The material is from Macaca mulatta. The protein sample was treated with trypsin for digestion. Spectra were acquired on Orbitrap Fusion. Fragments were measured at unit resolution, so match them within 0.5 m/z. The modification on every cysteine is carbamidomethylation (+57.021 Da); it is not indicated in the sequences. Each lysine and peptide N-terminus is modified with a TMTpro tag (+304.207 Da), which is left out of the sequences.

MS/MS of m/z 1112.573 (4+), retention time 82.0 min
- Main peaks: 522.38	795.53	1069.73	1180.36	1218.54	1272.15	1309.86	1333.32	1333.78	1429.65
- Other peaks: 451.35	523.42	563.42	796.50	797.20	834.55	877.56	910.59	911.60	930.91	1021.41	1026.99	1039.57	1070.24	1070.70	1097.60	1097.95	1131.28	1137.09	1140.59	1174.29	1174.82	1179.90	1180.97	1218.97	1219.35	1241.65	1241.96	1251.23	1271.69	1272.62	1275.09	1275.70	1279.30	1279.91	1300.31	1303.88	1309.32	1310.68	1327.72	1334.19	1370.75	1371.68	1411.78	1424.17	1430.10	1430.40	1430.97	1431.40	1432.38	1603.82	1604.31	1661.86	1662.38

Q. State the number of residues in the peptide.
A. Length: 28 residues.

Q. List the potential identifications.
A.
1. LKCDEWSVNSAGKIECESAETTEDCIAK - 99%

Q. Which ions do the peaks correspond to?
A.
mz,ion
451.35,y1 +K
522.38,y2 +A
795.53,y4 +CI
910.59,y5 +D
1039.57,y6 +E
1140.59,y7 +T
1241.65,y8 +T
1370.75,y9 +E
1275.09,y17^2+
1661.86,y24^2+
563.42,b4^2+
1251.23,b14^2+
834.55,b14^3+
877.56,b15^3+ +E
930.91,b16^3+ +C
1604.31,b20^2+
1069.73,b20^3+
1137.09,b22^3+ +TT
1218.54,b24^3+ +ED
1271.69,b25^3+ +C
1333.32,b27^3+ +IA
523.42,y2 M+1
796.50,y4 M+1
911.60,y5 M+1
1371.68,y9 M+1

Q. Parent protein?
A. Serotransferrin (TF, F7DHR8), residues 372 to 399 (not unique: other genes encoding it, 1).

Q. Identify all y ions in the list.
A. y1, y2, y4, y5, y6, y7, y8, y9, y17 and y24.

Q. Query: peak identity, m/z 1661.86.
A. The peak at m/z 1661.86 is y24^2+: the last 24 residues (EWSVNSAGKIECESAETTEDCIAK), charge 2+.